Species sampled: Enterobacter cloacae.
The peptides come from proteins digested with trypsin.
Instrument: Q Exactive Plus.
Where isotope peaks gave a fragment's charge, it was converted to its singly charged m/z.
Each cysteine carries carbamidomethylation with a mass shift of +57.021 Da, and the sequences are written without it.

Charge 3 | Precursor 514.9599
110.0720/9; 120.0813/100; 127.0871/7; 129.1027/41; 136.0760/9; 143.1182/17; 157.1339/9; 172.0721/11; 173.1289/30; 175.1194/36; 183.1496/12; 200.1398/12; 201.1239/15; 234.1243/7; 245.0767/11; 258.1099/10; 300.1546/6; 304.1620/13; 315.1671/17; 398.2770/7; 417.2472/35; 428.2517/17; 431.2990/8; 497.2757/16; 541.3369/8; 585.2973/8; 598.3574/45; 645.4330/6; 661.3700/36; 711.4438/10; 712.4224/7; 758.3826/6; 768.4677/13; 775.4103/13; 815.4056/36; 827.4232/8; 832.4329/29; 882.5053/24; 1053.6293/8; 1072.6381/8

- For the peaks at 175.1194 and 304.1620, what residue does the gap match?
  Measured gap 129.0426 versus residue mass 129.0426: a match to glutamate (E).

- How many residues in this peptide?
  The peptide has 14 residues.

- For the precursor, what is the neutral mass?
  Neutral mass = 3 × (m/z − 1.00728) = 1541.858 Da.

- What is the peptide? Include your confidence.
  GIKVEALGNFPIER [near certain]

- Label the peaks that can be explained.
  120.08,F immonium
143.12,a2
172.07,internal GN
175.12,y1
300.15,internal VEA
304.16,y2
398.28,b4
417.25,y3
428.25,internal KVEA
497.28,y4-NH3
598.36,b6
661.37,y5
711.44,b7
758.38,y6-NH3
768.47,b8
775.41,y6
815.41,y7-NH3
832.43,y7
882.51,b9

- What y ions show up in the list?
  y1, y2, y3, y5, y6 and y7.

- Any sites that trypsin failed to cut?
  Yes, 1: after K3.

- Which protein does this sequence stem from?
  Succinate dehydrogenase iron-sulfur subunit (DM877_09615, A0A411IY15), residues 88 to 101; the same sequence is also encoded elsewhere (other genes: 6).